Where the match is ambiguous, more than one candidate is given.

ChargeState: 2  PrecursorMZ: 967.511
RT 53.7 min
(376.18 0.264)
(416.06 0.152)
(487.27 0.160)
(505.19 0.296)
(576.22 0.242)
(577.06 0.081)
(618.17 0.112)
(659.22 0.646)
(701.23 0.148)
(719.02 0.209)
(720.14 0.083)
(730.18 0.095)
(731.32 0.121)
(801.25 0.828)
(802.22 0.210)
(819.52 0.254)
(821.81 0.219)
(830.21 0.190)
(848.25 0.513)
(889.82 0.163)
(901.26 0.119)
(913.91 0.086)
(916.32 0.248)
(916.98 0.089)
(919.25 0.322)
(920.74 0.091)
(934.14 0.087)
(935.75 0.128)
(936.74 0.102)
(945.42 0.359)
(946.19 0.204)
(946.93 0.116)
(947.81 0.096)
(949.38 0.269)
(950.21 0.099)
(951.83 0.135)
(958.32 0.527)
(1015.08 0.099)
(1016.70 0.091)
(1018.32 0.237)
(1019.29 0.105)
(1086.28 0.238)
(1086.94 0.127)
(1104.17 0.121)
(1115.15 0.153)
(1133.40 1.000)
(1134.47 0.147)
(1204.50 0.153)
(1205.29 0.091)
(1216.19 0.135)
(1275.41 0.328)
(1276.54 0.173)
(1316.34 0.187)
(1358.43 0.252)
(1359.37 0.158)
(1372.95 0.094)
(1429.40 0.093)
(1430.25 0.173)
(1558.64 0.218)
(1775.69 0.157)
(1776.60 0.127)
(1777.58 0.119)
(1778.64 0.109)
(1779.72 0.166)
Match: [TMT6plex]-GETTTEAVDAAT[Dehydrated]AEK[TMT6plex]
Assignment confidence: 85%
Monoisotopic mass: 1933.0046 Da | Backbone bonds with an ion: 11 of 14 | From protein: Immunoglobulin G-binding protein G (spg, P06654) | Protein positions: 240-254 | Measured neutral mass: 1933.007 Da
Interpreted peaks: y1 at 376.18, b2 at 416.06, y2 at 505.19, y3 at 576.22, y3 13C at 577.06, b4 at 618.17, y4 at 659.22, b5-H2O at 701.23, y5 at 730.18, y6 at 801.25, y6 13C at 802.22, b6-H2O at 830.21, b6 at 848.25, b7-H2O at 901.26, y7 at 916.32, b7 at 919.25, parent-H2O^2+ at 958.32, b8 at 1018.32, b8 13C at 1019.29, y9 at 1086.28, b9 at 1133.40, b9 13C at 1134.47, b10 at 1204.50, b11 at 1275.41, b11 13C at 1276.54, b12 at 1358.43, b12 13C at 1359.37, b13 at 1429.40, b14 at 1558.64

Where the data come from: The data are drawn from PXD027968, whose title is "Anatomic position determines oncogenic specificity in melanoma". Species of origin: Homo sapiens. Sample conditions: strain: WM3918; material: melanoma cells; genotype: CRKL overexpression; extract: anti-V5 immunoprecipitation; multiplexed groups: V5-tagged CRKL bait (6 replicates) and untagged CRKL control (5 replicates). The enzyme used for digestion was trypsin. MS/MS on Orbitrap Fusion Lumos, fragmentation by CID. Fragment m/z values are accurate only to about 0.5.